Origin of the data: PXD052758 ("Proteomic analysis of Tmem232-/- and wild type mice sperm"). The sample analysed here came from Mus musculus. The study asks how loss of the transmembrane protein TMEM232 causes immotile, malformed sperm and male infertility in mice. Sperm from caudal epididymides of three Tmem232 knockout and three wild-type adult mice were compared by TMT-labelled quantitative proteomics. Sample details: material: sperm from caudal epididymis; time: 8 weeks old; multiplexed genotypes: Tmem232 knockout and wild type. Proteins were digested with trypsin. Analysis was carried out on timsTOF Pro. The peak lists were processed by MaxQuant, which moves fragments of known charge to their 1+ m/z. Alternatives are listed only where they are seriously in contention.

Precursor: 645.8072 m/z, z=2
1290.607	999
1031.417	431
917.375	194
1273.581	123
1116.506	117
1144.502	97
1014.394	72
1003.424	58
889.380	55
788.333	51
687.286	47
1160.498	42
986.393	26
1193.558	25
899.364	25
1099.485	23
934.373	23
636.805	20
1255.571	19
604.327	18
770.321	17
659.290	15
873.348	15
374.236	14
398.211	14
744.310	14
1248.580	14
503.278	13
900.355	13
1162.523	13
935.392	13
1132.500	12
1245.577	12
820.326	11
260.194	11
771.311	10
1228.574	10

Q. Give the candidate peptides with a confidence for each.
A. PGSRC(cam)ETENIK
Reliability: confident

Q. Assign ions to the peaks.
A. 260.194 is y2 | 374.236 is y3 | 398.211 is b4 | 503.278 is y4 | 604.327 is y5 | 636.805 is precursor-18^2+ | 659.290 is a6 | 687.286 is b6 | 770.321 is b7-18 | 771.311 is b7-17 | 788.333 is b7 | 889.380 is a8 | 899.364 is b8-18 | 900.355 is b8-17 | 917.375 is b8 | 1003.424 is a9 | 1014.394 is b9-17 | 1031.417 is b9 | 1116.506 is a10 | 1144.502 is b10 | 1193.558 is y10 | 1290.607 is precursor

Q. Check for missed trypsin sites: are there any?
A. Yes: after R4 (1 in all).